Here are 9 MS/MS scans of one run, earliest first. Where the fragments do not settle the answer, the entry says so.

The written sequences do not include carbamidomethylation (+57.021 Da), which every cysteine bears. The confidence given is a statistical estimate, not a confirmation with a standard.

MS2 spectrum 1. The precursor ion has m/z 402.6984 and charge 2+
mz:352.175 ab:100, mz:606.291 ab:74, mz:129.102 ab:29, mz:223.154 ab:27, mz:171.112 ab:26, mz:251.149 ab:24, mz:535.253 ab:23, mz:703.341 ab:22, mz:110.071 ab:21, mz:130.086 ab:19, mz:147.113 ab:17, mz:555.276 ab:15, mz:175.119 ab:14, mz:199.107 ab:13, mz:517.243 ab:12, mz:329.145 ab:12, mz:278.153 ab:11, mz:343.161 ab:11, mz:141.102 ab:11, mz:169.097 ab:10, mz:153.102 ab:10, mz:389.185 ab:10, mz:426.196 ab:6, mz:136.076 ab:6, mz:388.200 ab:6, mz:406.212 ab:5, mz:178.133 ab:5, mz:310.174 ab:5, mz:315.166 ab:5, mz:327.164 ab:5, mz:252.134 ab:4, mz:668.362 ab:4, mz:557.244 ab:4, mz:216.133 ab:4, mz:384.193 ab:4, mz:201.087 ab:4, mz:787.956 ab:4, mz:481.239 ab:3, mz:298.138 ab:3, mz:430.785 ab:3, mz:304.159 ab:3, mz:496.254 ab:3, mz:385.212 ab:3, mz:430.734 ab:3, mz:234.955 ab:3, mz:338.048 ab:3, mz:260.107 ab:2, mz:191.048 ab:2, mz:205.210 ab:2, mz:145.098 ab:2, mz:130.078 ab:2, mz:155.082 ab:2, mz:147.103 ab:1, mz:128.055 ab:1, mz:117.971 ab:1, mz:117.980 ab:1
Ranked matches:
  TPAEQMK, probability 0.99
Mods: none; Precursor error: -3.1 ppm; Measured neutral mass: 803.382 Da
Matched peaks:
147.113 → y(1)
278.153 → y(2)
406.212 → y(3)
535.253 → y(4)
606.291 → y(5)
703.341 → y(6)
352.175 → y(6) 2+
199.107 → b(2)
129.102 → y(1)-H2O
130.086 → y(1)-NH3
388.200 → y(3)-H2O
389.185 → y(3)-NH3
517.243 → y(4)-H2O
252.134 → b(3)-H2O
171.112 → a(2)
141.102 → internal PA-CO
169.097 → internal PA
201.087 → internal AE
260.107 → internal QM
298.138 → internal PAE
329.145 → internal AEQ
426.196 → internal PAEQ

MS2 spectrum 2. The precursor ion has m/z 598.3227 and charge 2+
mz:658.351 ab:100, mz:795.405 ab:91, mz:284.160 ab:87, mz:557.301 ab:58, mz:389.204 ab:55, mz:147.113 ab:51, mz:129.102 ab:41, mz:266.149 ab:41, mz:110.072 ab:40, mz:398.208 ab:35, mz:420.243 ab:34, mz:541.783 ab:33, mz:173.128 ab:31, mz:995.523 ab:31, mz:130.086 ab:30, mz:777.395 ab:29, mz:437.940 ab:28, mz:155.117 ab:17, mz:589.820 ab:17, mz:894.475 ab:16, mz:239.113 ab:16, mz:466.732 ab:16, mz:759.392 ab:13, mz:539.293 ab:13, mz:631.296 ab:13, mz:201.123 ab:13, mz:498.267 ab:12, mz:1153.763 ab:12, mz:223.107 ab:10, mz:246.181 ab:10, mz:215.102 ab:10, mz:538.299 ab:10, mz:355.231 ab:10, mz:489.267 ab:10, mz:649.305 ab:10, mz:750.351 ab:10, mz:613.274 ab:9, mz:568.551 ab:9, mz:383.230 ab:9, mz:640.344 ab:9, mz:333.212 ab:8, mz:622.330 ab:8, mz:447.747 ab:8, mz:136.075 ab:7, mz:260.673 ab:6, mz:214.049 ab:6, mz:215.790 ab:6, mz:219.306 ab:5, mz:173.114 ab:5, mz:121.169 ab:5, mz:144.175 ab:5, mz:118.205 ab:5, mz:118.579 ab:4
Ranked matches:
  LSTVHTHSSVK, probability 0.99
Mods: none; Precursor error: -4.0 ppm; Measured neutral mass: 1194.631 Da
Matched peaks:
147.113 → y(1)
246.181 → y(2)
333.212 → y(3)
420.243 → y(4)
557.301 → y(5)
658.351 → y(6)
795.405 → y(7)
398.208 → y(7) 2+
894.475 → y(8)
447.747 → y(8) 2+
995.523 → y(9)
498.267 → y(9) 2+
541.783 → y(10) 2+
201.123 → b(2)
538.299 → b(5)
129.102 → y(1)-H2O
130.086 → y(1)-NH3
539.293 → y(5)-H2O
640.344 → y(6)-H2O
777.395 → y(7)-H2O
389.204 → y(7)-H2O 2+
489.267 → y(9)-H2O 2+
284.160 → b(3)-H2O
383.230 → b(4)-H2O
466.732 → b(9)-H2O 2+
173.128 → a(2)
239.113 → internal HT
110.072 → imm H

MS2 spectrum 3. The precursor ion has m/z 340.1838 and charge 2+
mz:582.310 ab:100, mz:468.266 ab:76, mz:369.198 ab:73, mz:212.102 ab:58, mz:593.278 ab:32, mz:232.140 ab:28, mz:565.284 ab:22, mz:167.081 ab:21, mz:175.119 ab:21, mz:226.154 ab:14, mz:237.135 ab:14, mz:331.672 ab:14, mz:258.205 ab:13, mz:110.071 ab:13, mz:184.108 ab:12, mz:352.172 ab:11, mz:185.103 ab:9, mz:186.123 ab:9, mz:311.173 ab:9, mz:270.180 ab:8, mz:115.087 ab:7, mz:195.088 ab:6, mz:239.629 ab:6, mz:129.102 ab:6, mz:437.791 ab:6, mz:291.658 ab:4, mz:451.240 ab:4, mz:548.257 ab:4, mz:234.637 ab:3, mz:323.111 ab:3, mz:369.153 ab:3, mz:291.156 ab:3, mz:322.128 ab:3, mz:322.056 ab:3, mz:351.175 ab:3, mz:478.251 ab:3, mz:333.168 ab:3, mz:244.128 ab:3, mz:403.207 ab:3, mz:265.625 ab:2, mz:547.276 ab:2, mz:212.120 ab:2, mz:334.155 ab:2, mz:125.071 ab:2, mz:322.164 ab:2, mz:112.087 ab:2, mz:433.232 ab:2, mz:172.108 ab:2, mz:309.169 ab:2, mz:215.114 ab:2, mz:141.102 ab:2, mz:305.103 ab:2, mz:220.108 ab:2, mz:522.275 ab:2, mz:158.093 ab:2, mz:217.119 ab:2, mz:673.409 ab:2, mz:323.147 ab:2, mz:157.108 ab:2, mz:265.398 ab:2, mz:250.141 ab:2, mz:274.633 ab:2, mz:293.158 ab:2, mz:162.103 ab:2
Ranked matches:
  PNVHGR, probability 0.98
Mods: none; Precursor error: -4.6 ppm; Measured neutral mass: 678.353 Da
Matched peaks:
175.119 → y(1)
232.140 → y(2)
369.198 → y(3)
468.266 → y(4)
234.637 → y(4) 2+
582.310 → y(5)
291.658 → y(5) 2+
212.102 → b(2)
311.173 → b(3)
157.108 → y(1)-H2O
158.093 → y(1)-NH3
215.114 → y(2)-NH3
352.172 → y(3)-NH3
451.240 → y(4)-NH3
565.284 → y(5)-NH3
293.158 → b(3)-H2O
184.108 → a(2)
331.672 → prec-NH3 2+
195.088 → internal HG
237.135 → internal VH
351.175 → internal NVH
110.071 → imm H
112.087 → imm R-NH3

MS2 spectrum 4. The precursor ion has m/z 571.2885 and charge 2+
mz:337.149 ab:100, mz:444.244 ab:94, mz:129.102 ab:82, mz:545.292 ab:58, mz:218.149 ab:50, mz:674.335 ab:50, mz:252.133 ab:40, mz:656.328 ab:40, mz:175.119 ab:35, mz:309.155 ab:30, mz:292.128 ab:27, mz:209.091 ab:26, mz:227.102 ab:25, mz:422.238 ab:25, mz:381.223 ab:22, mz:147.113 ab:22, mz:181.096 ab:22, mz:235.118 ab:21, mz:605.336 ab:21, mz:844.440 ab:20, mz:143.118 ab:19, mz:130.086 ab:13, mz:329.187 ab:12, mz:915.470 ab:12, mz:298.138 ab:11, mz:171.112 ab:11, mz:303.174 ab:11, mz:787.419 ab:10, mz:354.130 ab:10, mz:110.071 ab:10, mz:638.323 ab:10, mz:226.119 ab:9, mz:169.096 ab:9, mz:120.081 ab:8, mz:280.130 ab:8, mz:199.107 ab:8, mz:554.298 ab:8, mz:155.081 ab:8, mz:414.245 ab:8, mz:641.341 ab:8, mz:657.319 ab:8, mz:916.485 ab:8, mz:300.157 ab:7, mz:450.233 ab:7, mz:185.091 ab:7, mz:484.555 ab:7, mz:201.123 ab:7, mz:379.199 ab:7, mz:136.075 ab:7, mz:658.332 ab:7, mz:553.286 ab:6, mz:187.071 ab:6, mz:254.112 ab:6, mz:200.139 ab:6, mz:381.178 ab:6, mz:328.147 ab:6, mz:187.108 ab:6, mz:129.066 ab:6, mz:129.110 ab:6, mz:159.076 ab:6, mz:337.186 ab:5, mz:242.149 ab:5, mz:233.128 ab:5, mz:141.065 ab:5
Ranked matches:
  EPAGLETPEAK, probability 0.99
Mods: none; Precursor error: -3.3 ppm; Measured neutral mass: 1140.562 Da
Matched peaks:
147.113 → y(1)
218.149 → y(2)
444.244 → y(4)
545.292 → y(5)
674.335 → y(6)
787.419 → y(7)
844.440 → y(8)
915.470 → y(9)
227.102 → b(2)
298.138 → b(3)
129.102 → y(1)-H2O
130.086 → y(1)-NH3
200.139 → y(2)-H2O
201.123 → y(2)-NH3
656.328 → y(6)-H2O
209.091 → b(2)-H2O
280.130 → b(3)-H2O
337.149 → b(4)-H2O
450.233 → b(5)-H2O
199.107 → a(2)
129.066 → internal AG
143.118 → internal GL-CO
169.096 → internal PA
171.112 → internal GL
226.119 → internal PAG
242.149 → internal AGL
300.157 → internal GLE

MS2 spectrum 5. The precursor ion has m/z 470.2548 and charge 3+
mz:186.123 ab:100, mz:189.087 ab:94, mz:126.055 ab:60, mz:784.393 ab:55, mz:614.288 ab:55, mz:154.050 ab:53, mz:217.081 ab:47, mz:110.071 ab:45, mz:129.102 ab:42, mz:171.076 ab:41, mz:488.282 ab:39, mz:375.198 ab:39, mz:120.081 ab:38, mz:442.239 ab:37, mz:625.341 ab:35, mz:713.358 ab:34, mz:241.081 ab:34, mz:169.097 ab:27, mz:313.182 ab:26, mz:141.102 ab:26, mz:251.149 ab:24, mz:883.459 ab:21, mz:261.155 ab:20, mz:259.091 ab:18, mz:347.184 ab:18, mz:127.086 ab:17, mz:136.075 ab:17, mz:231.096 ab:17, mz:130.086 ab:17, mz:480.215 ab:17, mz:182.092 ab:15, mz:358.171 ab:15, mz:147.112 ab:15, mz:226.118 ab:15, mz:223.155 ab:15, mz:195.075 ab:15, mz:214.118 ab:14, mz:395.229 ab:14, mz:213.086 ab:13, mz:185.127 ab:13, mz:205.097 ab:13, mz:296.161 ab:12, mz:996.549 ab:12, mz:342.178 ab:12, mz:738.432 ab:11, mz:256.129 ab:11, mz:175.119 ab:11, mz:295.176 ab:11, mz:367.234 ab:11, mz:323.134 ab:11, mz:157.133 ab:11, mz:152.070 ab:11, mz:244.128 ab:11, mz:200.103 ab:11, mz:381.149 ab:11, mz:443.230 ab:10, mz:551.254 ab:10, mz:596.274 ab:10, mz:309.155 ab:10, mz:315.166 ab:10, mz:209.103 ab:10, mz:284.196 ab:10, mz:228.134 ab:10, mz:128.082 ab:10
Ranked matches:
  NVQALVAVGDHASK, probability 0.99
Mods: none; Precursor error: -3.2 ppm; Measured neutral mass: 1407.743 Da
Matched peaks:
147.112 → y(1)
442.239 → y(4)
614.288 → y(6)
713.358 → y(7)
784.393 → y(8)
883.459 → y(9)
996.549 → y(10)
214.118 → b(2)
342.178 → b(3)
129.102 → y(1)-H2O
130.086 → y(1)-NH3
596.274 → y(6)-H2O
186.123 → a(2)
228.134 → internal AVG
284.196 → internal ALV
381.149 → internal GDHA
110.071 → imm H

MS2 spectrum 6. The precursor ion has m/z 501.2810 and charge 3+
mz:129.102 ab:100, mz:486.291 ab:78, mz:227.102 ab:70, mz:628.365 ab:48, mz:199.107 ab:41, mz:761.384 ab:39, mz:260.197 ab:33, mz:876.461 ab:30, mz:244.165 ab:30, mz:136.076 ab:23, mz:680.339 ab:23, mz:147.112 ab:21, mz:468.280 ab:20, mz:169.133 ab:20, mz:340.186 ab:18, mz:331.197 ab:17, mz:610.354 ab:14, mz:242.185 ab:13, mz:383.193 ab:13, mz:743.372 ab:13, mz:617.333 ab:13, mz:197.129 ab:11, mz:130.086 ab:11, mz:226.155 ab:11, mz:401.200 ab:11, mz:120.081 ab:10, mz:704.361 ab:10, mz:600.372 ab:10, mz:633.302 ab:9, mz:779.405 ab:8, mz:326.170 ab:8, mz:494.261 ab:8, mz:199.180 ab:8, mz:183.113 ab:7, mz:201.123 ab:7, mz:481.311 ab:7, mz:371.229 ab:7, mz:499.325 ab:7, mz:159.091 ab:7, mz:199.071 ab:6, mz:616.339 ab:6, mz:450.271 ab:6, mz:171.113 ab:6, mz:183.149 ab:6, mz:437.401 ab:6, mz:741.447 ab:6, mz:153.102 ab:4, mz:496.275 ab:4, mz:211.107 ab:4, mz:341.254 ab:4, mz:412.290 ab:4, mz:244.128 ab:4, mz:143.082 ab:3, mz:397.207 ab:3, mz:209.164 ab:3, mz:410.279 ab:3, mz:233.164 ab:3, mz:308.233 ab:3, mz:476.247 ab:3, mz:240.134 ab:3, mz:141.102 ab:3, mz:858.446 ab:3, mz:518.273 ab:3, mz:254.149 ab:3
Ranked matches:
  KVIASELGSMPELK, probability 0.99
Mods: none; Precursor error: -0.7 ppm; Measured neutral mass: 1500.821 Da
Matched peaks:
147.112 → y(1)
260.197 → y(2)
486.291 → y(4)
617.333 → y(5)
704.361 → y(6)
761.384 → y(7)
341.254 → b(3)
412.290 → b(4)
499.325 → b(5)
628.365 → b(6)
741.447 → b(7)
371.229 → b(7) 2+
129.102 → y(1)-H2O
130.086 → y(1)-NH3
242.185 → y(2)-H2O
468.280 → y(4)-H2O
743.372 → y(7)-H2O
481.311 → b(5)-H2O
610.354 → b(6)-H2O
600.372 → a(6)
340.186 → internal PEL
401.200 → internal IASE

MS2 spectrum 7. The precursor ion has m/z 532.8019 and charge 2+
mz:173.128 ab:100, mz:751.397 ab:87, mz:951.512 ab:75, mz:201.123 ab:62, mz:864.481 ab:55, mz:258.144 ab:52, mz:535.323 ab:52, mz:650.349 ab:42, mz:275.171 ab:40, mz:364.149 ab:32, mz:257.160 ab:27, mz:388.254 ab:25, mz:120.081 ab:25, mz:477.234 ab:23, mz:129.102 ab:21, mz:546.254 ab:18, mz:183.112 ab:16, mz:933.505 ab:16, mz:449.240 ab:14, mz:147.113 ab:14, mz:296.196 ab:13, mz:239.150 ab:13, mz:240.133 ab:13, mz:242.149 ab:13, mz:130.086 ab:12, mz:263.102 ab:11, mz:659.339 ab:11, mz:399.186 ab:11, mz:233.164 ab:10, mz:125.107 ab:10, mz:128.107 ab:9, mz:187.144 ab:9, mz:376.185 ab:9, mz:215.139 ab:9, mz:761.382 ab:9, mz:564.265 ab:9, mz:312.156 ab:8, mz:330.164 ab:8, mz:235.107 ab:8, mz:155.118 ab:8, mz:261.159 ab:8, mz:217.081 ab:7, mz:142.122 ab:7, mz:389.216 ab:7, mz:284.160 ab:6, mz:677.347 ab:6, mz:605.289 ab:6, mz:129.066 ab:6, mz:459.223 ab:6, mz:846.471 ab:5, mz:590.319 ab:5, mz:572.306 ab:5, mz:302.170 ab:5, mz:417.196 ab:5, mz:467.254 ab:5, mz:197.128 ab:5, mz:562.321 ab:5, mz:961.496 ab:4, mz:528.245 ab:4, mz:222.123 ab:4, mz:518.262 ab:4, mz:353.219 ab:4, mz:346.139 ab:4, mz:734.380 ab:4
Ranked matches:
  ISLTDFIQK, probability 0.99
Mods: none; Precursor error: -2.0 ppm; Measured neutral mass: 1063.589 Da
Matched peaks:
147.113 → y(1)
275.171 → y(2)
388.254 → y(3)
535.323 → y(4)
650.349 → y(5)
751.397 → y(6)
864.481 → y(7)
951.512 → y(8)
201.123 → b(2)
677.347 → b(6)
129.102 → y(1)-H2O
130.086 → y(1)-NH3
257.160 → y(2)-H2O
258.144 → y(2)-NH3
846.471 → y(7)-H2O
933.505 → y(8)-H2O
467.254 → y(8)-H2O 2+
183.112 → b(2)-H2O
296.196 → b(3)-H2O
659.339 → b(6)-H2O
173.128 → a(2)
187.144 → internal LT-CO
197.128 → internal LT-H2O
215.139 → internal LT
217.081 → internal TD
233.164 → internal FI-CO
235.107 → internal DF-CO
242.149 → internal IQ
261.159 → internal FI
263.102 → internal DF
284.160 → internal SLT-H2O
302.170 → internal SLT
312.156 → internal LTD-H2O
330.164 → internal LTD
346.139 → internal TDF-H2O
364.149 → internal TDF
376.185 → internal DFI
389.216 → internal FIQ
417.196 → internal SLTD
477.234 → internal LTDF
120.081 → imm F

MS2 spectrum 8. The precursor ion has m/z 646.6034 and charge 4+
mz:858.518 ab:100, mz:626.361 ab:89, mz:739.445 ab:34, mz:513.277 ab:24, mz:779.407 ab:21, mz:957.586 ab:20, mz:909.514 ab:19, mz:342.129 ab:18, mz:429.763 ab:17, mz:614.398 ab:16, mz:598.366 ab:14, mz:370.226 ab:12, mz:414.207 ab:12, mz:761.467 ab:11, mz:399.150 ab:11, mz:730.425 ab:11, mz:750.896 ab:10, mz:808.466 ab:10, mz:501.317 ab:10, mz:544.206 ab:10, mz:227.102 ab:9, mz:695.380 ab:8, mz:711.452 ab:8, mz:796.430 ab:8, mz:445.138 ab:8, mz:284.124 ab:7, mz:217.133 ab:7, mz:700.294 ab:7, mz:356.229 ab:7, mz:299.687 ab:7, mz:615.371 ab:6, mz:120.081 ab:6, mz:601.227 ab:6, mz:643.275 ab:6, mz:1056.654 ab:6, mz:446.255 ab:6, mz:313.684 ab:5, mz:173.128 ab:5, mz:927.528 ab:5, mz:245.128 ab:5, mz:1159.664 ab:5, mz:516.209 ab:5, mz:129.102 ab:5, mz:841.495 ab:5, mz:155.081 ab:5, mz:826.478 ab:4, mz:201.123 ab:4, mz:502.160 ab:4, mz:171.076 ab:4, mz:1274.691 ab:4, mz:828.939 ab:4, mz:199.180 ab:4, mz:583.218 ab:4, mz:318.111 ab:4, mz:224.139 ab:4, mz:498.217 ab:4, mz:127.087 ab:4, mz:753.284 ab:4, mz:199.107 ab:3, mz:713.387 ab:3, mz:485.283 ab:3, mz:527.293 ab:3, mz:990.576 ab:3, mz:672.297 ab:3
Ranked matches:
  RAEVLISTVGPEDCVVPFLTRPK, probability 0.80
  RAEVLISTGVPEDCVVPFLTRPK, probability 0.05
Measured neutral mass: 2582.384 Da
Matched peaks (first sequence):
501.317 → y(4)
614.398 → y(5)
761.467 → y(6)
858.518 → y(7)
429.763 → y(7) 2+
957.586 → y(8)
1056.654 → y(9)
779.407 → y(13) 2+
129.102 → y(1)-H2O
841.495 → y(7)-NH3
284.124 → internal GPE
342.129 → internal PED
399.150 → internal GPED
502.160 → internal PEDC
601.227 → internal PEDCV
700.294 → internal PEDCVV
120.081 → imm F

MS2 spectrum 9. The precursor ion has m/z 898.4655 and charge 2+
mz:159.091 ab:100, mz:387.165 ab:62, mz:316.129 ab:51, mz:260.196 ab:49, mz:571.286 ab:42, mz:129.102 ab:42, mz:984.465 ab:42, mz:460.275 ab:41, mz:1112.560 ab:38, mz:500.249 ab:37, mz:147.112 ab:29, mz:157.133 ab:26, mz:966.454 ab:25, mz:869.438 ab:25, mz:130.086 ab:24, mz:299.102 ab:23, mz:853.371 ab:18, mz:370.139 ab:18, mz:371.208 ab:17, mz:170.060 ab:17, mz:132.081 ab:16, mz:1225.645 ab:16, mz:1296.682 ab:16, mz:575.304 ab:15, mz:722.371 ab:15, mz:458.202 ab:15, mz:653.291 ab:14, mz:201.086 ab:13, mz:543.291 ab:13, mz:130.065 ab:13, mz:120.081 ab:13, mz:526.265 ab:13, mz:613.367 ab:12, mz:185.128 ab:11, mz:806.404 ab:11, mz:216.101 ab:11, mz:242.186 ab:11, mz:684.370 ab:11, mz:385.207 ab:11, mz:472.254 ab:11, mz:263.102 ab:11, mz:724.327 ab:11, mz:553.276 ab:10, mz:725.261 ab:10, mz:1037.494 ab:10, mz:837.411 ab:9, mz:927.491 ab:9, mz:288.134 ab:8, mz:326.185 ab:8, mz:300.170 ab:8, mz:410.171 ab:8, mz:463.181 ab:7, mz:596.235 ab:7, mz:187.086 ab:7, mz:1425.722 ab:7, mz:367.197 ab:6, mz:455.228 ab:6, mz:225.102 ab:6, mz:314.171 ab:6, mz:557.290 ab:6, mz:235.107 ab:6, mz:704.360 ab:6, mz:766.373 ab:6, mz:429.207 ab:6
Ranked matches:
  AIWEAIKDFFDAEIK, probability 0.99
Mods: none; Precursor error: -1.6 ppm; Measured neutral mass: 1794.916 Da
Matched peaks:
147.112 → y(1)
260.196 → y(2)
460.275 → y(4)
575.304 → y(5)
722.371 → y(6)
869.438 → y(7)
984.465 → y(8)
1112.560 → y(9)
1225.645 → y(10)
1296.682 → y(11)
1425.722 → y(12)
806.404 → y(13) 2+
185.128 → b(2)
371.208 → b(3)
500.249 → b(4)
571.286 → b(5)
684.370 → b(6)
927.491 → b(8)
129.102 → y(1)-H2O
130.086 → y(1)-NH3
242.186 → y(2)-H2O
557.290 → y(5)-H2O
966.454 → y(8)-H2O
553.276 → b(5)-H2O
157.133 → a(2)
472.254 → a(4)
543.291 → a(5)
201.086 → internal EA
235.107 → internal DF-CO
263.102 → internal DF
288.134 → internal WE-CO
300.170 → internal IW
314.171 → internal EAI
316.129 → internal WE
387.165 → internal WEA
410.171 → internal DFF
463.181 → internal FDAE
120.081 → imm F
159.091 → imm W

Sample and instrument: Taxon: Homo sapiens. The fragments were produced by HCD.